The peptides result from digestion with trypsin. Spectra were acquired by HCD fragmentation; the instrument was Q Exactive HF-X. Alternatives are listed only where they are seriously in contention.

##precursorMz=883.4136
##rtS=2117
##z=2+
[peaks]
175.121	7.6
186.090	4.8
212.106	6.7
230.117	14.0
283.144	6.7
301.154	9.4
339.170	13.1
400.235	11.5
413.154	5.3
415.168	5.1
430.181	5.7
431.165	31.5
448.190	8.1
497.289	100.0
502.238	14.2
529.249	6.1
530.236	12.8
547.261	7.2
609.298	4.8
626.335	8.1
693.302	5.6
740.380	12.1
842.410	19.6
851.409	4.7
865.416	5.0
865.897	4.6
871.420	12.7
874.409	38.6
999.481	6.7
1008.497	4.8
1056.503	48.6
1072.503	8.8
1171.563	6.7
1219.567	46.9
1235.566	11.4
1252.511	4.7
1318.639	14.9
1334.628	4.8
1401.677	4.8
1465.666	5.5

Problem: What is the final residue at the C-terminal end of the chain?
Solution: Arginine (R).

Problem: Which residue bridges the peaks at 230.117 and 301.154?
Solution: The distance between the peaks is 71.037, which fits the residue mass of alanine (A), 71.037.

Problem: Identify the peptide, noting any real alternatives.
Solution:
#1 QTAM(+15.99)VYGQMNEPPGAR (99%)

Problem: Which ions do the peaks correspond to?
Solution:
175.121	y1
186.090	internal GQ
212.106	b2-H2O
230.117	b2
283.144	b3-H2O
301.154	b3
400.235	y4
430.181	b4-H2O
431.165	b4-NH3
448.190	b4
497.289	y5
529.249	b5-H2O
530.236	b5-NH3
547.261	b5
626.335	y6
693.302	b6-NH3
740.380	y7
871.420	y8
874.409	p-H2O++
999.481	y9
1056.503	y10
1219.567	y11
1252.511	b11-NH3
1318.639	y12
1401.677	y13-CH4SO
1465.666	y13

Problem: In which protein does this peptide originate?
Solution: ATP synthase subunit beta (atpD, A0AB35FWI9, Leuconostoc gelidum), residues 205 to 220; the same sequence is also encoded elsewhere (other genes: 1).

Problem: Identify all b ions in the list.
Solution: b2, b3, b4 and b5.

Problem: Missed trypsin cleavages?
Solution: Zero missed sites.